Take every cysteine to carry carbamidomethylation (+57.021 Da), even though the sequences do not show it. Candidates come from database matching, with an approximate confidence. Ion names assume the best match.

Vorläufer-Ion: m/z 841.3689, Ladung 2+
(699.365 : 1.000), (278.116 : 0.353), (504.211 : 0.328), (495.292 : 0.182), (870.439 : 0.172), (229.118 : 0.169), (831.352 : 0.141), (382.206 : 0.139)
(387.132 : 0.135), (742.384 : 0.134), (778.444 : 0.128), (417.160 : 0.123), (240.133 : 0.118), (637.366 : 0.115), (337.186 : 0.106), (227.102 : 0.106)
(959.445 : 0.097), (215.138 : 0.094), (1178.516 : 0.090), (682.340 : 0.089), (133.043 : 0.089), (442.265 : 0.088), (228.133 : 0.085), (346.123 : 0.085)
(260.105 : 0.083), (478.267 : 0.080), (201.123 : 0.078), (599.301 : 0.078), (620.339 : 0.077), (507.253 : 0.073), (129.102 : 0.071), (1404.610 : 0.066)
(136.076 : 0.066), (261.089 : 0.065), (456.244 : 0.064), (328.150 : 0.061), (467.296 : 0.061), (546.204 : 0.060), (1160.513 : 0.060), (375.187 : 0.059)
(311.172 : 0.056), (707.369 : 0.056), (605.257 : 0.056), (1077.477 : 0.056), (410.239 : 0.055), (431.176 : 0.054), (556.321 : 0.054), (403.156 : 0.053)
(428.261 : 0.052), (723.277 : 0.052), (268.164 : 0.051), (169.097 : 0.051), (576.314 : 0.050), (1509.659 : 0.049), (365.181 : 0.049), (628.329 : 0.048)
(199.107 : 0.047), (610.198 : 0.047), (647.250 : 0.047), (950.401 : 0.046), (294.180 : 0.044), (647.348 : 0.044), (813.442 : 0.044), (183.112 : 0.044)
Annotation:
278.12 → y_2
504.21 → y_4
605.26 → y_5
831.35 → y_7
959.45 → y_8
229.12 → b_2
431.18 → b_4
723.28 → b_6
1077.48 → b_9
1178.52 → b_10
1404.61 → b_12
260.11 → y_2-18
1160.51 → b_10-18
201.12 → a_2
328.15 → int. PET
387.13 → int. PEC
456.24 → int. KPET
133.04 → C(cam) immonium
136.08 → Y immonium
Match: IDSDYEKPETPECV
P(correct): 0.99
Mods: only the fixed ones; Chemical formula: C71H108N16O29S; Bonds covered: 7 of 13; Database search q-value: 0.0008; Order not fixed by the main ion series: I1-D2, S3-D4, Y5-E6, P8-E9, P11-E12, C13-V14

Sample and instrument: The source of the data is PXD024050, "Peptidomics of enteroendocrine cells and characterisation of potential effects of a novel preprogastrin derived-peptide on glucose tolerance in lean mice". Organism(s): Mus musculus. Protease: none. Analysis was carried out on Q Exactive.